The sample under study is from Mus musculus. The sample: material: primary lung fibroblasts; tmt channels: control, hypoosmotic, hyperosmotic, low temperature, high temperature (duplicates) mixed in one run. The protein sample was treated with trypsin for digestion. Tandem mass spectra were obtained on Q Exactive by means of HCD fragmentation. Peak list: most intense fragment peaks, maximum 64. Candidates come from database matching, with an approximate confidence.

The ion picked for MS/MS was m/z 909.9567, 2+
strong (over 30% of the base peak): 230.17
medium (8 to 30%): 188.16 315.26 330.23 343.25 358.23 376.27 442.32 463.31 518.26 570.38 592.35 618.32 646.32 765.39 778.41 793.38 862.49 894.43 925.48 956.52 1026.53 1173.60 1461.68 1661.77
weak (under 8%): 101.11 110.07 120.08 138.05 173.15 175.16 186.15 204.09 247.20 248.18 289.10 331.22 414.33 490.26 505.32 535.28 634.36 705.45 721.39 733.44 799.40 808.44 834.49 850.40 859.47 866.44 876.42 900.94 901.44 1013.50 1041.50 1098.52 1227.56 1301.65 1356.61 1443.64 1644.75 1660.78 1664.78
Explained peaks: {"376.27": "y1 +K[+229.1629]", "463.31": "y2 +S", "592.35": "y3 +E", "721.39": "y4 +E", "778.41": "y5 +G", "925.48": "y6 +F", "1026.53": "y7 +T", "1173.60": "y8 +F", "1301.65": "y9 +Q", "1461.68": "y10 +C[+57.0215]", "358.23": "b1 +[+229.1629]-Q", "518.26": "b2 +C[+57.0215]", "646.32": "b3 +Q", "793.38": "b4 +F", "894.43": "b5 +T", "1041.50": "b6 +F", "1098.52": "b7 +G", "1227.56": "b8 +E", "1356.61": "b9 +E", "1443.64": "b10 +S", "876.42": "b5-H2O", "330.23": "a1", "490.26": "a2", "618.32": "a3", "765.39": "a4", "866.44": "a5", "1013.50": "a6", "900.94": "p-H2O++", "901.44": "p-NH3++", "289.10": "int. C[+57.0215]Q", "120.08": "imm. F", "230.17": "whole tag"}
Matches: {"[+229.1629]-QC[+57.0215]QFTFGEESK[+229.1629]": "confident"}
PTMs: a TMT 6/10/11-plex tag on the N-terminus, carbamidomethylation on C2 and a TMT 6/10/11-plex tag on K11 | Calculated mass: 1817.9024 Da | Mass error: -1.9 ppm | Matched intensity: 66% | Backbone bonds with an ion: 10 of 10 | Precursor neutral mass: 1817.899 Da | Order not fixed by the main ion series: none